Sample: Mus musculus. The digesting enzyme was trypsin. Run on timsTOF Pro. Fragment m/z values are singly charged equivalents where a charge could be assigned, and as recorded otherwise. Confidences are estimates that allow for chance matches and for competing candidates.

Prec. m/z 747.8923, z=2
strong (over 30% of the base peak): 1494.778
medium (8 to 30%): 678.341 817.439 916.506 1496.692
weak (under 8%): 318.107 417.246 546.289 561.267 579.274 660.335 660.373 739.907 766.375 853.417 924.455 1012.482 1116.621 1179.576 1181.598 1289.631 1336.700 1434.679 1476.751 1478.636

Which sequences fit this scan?
TGGYK(lac)VSALEIER
Certainty: 0.90

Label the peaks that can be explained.
mz,ion
417.246,y3
546.289,y4
817.439,y7
916.506,y8
1116.621,y9
1336.700,y11
579.274,b5
678.341,b6
561.267,b5-H2O
660.335,b6-H2O
1494.778,prec